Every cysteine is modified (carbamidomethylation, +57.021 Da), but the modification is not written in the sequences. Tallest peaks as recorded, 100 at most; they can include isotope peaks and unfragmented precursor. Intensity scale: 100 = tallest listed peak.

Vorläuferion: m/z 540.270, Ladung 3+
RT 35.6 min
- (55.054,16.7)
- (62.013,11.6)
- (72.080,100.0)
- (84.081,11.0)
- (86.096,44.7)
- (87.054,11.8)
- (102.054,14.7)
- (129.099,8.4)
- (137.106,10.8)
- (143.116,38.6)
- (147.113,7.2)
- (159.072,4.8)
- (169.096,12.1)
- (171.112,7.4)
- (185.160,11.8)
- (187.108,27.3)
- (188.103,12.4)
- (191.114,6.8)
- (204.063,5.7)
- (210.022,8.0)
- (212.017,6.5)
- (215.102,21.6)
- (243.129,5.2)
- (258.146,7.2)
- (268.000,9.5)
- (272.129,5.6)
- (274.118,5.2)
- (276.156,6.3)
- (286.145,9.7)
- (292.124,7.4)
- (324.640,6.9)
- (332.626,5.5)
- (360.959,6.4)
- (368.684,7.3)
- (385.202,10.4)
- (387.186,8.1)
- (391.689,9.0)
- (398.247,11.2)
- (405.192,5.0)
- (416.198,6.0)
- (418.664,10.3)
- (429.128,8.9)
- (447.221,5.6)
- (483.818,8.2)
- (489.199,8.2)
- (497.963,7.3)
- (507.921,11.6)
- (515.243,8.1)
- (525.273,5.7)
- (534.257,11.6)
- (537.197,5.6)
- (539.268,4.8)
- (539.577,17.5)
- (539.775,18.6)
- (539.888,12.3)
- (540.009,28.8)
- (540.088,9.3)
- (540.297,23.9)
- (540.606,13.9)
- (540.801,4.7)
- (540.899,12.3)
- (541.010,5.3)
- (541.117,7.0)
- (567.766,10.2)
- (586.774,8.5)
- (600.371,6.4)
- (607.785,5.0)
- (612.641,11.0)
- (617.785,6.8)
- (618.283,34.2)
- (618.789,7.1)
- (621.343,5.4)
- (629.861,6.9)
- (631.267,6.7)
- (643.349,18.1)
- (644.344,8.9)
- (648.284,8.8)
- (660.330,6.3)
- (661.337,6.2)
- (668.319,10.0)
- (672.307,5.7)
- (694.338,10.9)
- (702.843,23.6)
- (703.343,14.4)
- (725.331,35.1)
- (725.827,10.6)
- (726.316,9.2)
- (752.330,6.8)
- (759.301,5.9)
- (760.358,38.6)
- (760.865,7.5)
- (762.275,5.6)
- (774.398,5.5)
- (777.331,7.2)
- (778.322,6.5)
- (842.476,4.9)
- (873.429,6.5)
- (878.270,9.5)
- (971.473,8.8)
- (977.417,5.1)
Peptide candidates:
- VDGIKDTLENEEEK, strong, 90%
PTMs: none | Chemical formula: C67H111N17O29 | Monoisotopic mass: 1617.7734 Da | Matched intensity: 37% | Bond coverage: 9 of 13 | Precursor neutral mass: 1617.788 Da
Ions assigned: immonium V = 72.080; immonium K-NH3 = 84.081; immonium L/I = 86.096; immonium N = 87.054; immonium E = 102.054; y1 = 147.113; a2 = 187.108; b2 = 215.102; y2-H2O = 258.146; b3 = 272.129; y2 = 276.156; y5(2+) = 324.640; b4 = 385.202; y3-H2O = 387.186; y3 = 405.192; p-H2O(3+) = 534.257; y10(2+) = 617.785; y5-NH3 = 631.267; y5 = 648.284; b12(2+) = 672.307; y12-NH3(2+) = 694.338; y12(2+) = 702.843; y12(2+) 13C = 703.343; y6-H2O = 759.301; y13(2+) = 760.358; y13(2+) 13C = 760.865; y6 = 777.331; b8 = 842.476

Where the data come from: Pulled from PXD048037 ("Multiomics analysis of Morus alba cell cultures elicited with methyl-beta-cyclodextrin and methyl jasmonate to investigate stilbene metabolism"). The material is from Morus alba. Experimental condition: material: suspension culture cells; extract: total protein, phenol extraction, tryptic digest. Digestion protease: trypsin. These are CID spectra acquired on 6550 iFunnel Q-TOF LC/MS.